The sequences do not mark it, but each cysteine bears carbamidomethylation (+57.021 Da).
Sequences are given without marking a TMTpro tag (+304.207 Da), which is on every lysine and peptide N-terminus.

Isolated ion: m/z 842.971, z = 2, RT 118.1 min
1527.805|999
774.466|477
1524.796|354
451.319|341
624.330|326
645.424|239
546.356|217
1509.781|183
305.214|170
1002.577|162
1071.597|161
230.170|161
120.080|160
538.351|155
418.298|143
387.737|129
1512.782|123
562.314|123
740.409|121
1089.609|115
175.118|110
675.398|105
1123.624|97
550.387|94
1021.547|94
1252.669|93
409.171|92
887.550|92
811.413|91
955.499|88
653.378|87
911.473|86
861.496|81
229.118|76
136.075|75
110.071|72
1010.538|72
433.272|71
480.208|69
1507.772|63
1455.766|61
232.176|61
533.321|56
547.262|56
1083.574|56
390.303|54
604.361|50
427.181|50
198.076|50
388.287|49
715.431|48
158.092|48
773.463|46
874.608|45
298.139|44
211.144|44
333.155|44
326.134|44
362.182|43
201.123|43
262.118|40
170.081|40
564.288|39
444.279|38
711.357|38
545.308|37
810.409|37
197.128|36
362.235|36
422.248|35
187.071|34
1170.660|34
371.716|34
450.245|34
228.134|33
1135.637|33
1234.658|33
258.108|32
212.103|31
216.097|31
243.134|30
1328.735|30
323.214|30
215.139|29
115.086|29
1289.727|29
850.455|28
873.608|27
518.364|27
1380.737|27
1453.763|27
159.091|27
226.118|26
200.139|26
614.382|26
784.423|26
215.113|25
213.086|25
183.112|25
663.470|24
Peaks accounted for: 175.12 is y1+ +R; 450.25 is y4+ +AFG; 564.29 is y5+ +N; 711.36 is y6+ +F; 911.47 is y8+ +SL; 1010.54 is y9+ +V; 1123.62 is y10+ +I; 1252.67 is y11+ +E; 433.27 is b1+ +Q; 562.31 is b2+ +E; 675.40 is b3+ +I; 774.47 is b4+ +V; 861.50 is b5+ +S; 158.09 is y1-NH3+; 215.11 is y2-NH3+; 362.18 is y3-NH3+; 547.26 is y5-NH3+; 1234.66 is y11-H2O+; 333.16 is internal FNA; 120.08 is imm F; 305.21 is whole tag
Possible peptides:
1) QEIVSLFNAFGR [99%]
Modifications: only the fixed ones
Chemical formula: C71[13C]7H122N18[15N]2O21
Bond coverage: 9 of 11
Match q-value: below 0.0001
Taxon: Mus musculus
Measured neutral mass: 1683.927 Da
Further peaks fit a co-eluting peptide: LQVELDSVTGLLSQSDSK (3+), giving 451.32 is y1+; 538.35 is y2+; 546.36 is b2+; 645.42 is b3+; 653.38 is y3+; 740.41 is y4+; 887.55 is b5+; 955.50 is y6+; 1002.58 is b6+; 1089.61 is b7+; 1289.73 is b9+

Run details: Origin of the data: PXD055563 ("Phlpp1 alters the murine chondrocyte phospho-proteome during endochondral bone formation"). Species sampled: Mus musculus. Sample details: material: chondrocytes; extract: total protein (unenriched); fraction: 09. Digestion: trypsin. Acquired on Orbitrap Fusion Lumos.